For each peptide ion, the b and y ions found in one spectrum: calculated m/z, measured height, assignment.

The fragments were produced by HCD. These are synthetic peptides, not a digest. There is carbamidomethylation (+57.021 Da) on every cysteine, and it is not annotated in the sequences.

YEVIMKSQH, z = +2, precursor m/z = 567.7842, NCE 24
> 156.077 ... 40 y1
> 293.113 ... 100 b2
> 392.182 ... 47 b3
> 421.731 ... 91 y7++
> 486.253 ... 21 y8++
> 499.262 ... 21 y4
> 630.303 ... 62 y5
> 743.387 ... 77 y6
> 842.455 ... 85 y7
> 979.492 ... 20 b8

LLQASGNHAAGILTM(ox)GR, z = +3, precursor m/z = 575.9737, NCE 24
> 227.175 ... 37 b2
> 297.157 ... 5 y5++
> 355.234 ... 18 b3
> 379.176 ... 2 y3
> 411.217 ... 1 b8++
> 426.271 ... 6 b4
> 446.735 ... 4 b9++
> 480.223 ... 12 y4
> 482.254 ... 4 b10++
> 510.765 ... 5 b11++
> 513.303 ... 2 b5
> 521.777 ... 2 y10++
> 567.307 ... 7 b12++
> 593.308 ... 15 y5
> 607.309 ... 11 y12++
> 623.849 ... 2 b13++
> 650.825 ... 32 y13++
> 686.344 ... 73 y14++
> 706.392 ... 2 y6
> 750.373 ... 100 y15++
> 763.413 ... 8 y7
> 806.915 ... 11 y16++
> 834.450 ... 6 y8
> 905.487 ... 2 y9
> 1020.522 ... 2 b11
> 1133.606 ... 1 b12

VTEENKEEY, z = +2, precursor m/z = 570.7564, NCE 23
> 182.081 ... 68 y1
> 201.123 ... 53 b2
> 470.698 ... 9 y7++
> 480.219 ... 36 b8++
> 521.222 ... 26 y8++
> 682.304 ... 21 y5
> 811.347 ... 23 y6
> 830.389 ... 32 b7
> 940.389 ... 100 y7
> 959.432 ... 64 b8
> 1041.437 ... 38 y8

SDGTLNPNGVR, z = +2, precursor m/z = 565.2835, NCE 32
> 175.119 ... 8 y1
> 203.066 ... 17 b2
> 260.088 ... 10 b3
> 271.656 ... 3 y5++
> 274.187 ... 1 y2
> 331.209 ... 9 y3
> 361.135 ... 13 b4
> 445.252 ... 3 y4
> 474.219 ... 4 b5
> 542.305 ... 100 y5
> 588.262 ... 2 b6
> 656.347 ... 61 y6
> 769.432 ... 34 y7
> 870.479 ... 6 y8
> 927.501 ... 14 y9

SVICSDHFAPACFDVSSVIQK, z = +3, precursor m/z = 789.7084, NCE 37
> 147.113 ... 22 y1
> 187.108 ... 96 b2
> 275.171 ... 54 y2
> 300.192 ... 18 b3
> 388.255 ... 64 y3
> 438.245 ... 4 y8++
> 460.222 ... 4 b4
> 487.324 ... 18 y4
> 509.227 ... 6 b9++
> 574.356 ... 28 y5
> 661.388 ... 74 y6
> 662.281 ... 14 b6
> 675.840 ... 4 y12++
> 760.456 ... 30 y7
> 799.340 ... 44 b7
> 804.334 ... 6 b14++
> 875.483 ... 38 y8
> 946.409 ... 68 b8
> 1017.446 ... 100 b9
> 1022.552 ... 22 y9
> 1114.499 ... 8 b10
> 1182.582 ... 12 y10
> 1185.536 ... 20 b11
> 1253.620 ... 4 y11
> 1345.566 ... 6 b12
> 1350.672 ... 8 y12